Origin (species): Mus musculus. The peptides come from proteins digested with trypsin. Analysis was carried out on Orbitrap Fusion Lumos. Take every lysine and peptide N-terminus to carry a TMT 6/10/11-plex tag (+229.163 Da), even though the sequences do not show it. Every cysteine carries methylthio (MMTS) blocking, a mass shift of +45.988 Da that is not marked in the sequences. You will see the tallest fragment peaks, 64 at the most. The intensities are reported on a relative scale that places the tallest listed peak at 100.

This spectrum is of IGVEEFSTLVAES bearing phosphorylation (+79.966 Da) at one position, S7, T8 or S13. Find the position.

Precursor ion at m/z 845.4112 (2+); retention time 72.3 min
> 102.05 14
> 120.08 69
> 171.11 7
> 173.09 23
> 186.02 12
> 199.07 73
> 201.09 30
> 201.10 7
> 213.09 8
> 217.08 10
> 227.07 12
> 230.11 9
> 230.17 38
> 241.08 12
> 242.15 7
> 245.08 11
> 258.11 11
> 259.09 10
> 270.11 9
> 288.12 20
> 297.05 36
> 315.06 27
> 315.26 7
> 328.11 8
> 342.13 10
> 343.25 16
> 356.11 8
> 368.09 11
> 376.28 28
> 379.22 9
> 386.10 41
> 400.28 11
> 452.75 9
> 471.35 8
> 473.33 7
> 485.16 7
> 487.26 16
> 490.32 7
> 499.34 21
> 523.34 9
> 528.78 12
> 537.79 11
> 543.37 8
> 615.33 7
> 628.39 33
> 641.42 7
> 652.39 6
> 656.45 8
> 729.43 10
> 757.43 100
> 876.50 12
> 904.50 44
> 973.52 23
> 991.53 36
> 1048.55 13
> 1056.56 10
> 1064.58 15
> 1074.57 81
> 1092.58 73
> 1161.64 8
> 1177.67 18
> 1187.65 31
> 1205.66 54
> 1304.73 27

Site: S13. Peptide: IGVEEFSTLVAES(ph). ion(s): y3 at 386.10, b8 at 1092.58 and b9 at 1205.66 | fits: S13 | does not fit: T8. S13, not S7, is consistent with y3 at 386.10, b8 at 1092.58 and b9 at 1205.66.

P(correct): 0.99
Annotated peaks: E immonium (102.05) | F immonium (120.08) | internal VA (171.11) | internal AE-CO (173.09) | y1 (186.02) | internal AE (201.09) | y2-H3PO4 (217.08) | intact tag (230.17) | internal EE-H2O (241.08) | internal EE (259.09) | y3-H3PO4 (288.12) | y2-H2O (297.05) | y2 (315.06) | a1 (315.26) | b1 (343.25) | y3-H2O (368.09) | y3 (386.10) | b2 (400.28) | a3 (471.35) | y4 (485.16) | b3 (499.34) | b4 (628.39) | a5 (729.43) | b5 (757.43) | a6 (876.50) | b6 (904.50) | b7-H2O (973.52) | b7 (991.53) | a8 (1064.58) | b8-H2O (1074.57) | b8 (1092.58) | a9 (1177.67) | b9-H2O (1187.65) | b9 (1205.66) | b10 (1304.73)